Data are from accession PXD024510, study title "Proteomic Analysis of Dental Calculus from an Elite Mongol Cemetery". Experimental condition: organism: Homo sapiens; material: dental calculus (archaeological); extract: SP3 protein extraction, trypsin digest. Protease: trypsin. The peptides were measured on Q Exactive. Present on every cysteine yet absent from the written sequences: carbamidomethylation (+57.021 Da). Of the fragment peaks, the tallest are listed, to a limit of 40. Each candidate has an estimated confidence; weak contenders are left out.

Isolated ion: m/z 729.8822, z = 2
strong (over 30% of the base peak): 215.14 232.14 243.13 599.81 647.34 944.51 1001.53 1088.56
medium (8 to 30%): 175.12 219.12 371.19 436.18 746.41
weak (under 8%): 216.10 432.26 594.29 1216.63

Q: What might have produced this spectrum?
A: LEQSGPTVSQTVGR, firm, 99%

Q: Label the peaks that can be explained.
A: 175.12 = y1 | 215.14 = a2 | 216.10 = internal QS | 232.14 = y2 | 243.13 = b2 | 371.19 = b3 | 432.26 = y4 | 599.81 = y12-H2O++ | 647.34 = y6 | 746.41 = y7 | 944.51 = y9 | 1001.53 = y10 | 1088.56 = y11 | 1216.63 = y12